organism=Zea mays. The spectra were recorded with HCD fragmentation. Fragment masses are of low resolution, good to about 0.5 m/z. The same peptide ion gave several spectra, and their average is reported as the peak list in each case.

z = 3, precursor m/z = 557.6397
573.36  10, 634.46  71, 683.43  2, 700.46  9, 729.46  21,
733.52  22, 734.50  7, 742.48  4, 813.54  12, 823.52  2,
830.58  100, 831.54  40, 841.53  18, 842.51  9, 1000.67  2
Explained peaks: [(634.46, "y6"), (733.52, "y7 +V"), (830.58, "y8 +P"), (1000.67, "y10 +GI"), (841.53, "b8"), (823.52, "b8-H2O"), (700.46, "a7"), (813.54, "y8-NH3 or a8"), (734.50, "y7 13C"), (831.54, "y8 13C"), (842.51, "b8 13C")]
Sequences that fit:
- HMFGVVGIPVTSLASR: 90%
Modifications: none; Molecular formula: C75H123N21O20S; Monoisotopic mass: 1669.8974 Da; Bonds covered: 4 of 15; Residues the ladder does not order: H1-V6, G7-I8, T11-R16